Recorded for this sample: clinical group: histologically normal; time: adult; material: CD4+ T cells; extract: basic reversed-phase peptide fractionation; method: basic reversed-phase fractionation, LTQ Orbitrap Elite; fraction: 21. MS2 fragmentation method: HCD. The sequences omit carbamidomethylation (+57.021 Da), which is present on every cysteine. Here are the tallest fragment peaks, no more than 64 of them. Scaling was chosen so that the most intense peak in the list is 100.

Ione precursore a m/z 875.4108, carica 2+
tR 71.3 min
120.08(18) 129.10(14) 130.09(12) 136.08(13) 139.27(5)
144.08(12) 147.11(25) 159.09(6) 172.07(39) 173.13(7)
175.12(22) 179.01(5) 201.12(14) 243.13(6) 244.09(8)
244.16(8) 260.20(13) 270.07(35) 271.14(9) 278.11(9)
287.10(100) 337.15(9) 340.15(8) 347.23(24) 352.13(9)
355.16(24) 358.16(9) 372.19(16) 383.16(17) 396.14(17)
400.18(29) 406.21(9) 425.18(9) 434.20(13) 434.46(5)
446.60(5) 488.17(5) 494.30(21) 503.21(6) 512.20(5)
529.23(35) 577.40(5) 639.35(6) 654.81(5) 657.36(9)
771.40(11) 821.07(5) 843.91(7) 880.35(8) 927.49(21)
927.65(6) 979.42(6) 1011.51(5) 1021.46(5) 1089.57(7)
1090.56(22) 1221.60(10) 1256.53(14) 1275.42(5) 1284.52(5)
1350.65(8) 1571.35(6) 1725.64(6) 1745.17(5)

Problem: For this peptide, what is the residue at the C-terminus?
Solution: K, that is, lysine.

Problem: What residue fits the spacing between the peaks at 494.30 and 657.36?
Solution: gap=163.06; residue=tyrosine (Y); residue mass=163.06

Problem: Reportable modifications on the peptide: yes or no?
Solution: Yes, it has carbamylation on the N-terminus.

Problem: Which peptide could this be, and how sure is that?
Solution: [Carbamyl]-QDLEMYGVNYFSIK
Estimated confidence: confident

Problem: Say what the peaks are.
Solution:
147.11 → y1
260.20 → y2
347.23 → y3
494.30 → y4
657.36 → y5
771.40 → y6
927.49 → y8
1090.56 → y9
1221.60 → y10
1350.65 → y11
172.07 → b1
287.10 → b2
400.18 → b3
529.23 → b4
880.35 → b7
979.42 → b8
1256.53 → b10
129.10 → y1-H2O
130.09 → y1-NH3
639.35 → y5-H2O
270.07 → b2-NH3
383.16 → b3-NH3
512.20 → b4-NH3
144.08 → a1
372.19 → a3
173.13 → int(SI-CO)
201.12 → int(SI)
243.13 → int(LE)
271.14 → int(GVN)
278.11 → int(NY)
340.15 → int(DLE-H2O)
352.13 → int(MYG)
358.16 → int(DLE)
425.18 → int(NYF)
434.20 → int(YGVN)
120.08 → F immonium
136.08 → Y immonium

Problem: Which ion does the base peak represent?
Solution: m/z 287.10 is labelled b2, which refers to the first 2 residues (QD), charge 1+.

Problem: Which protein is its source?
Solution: Moesin (MSN, P26038), residues 196 to 209.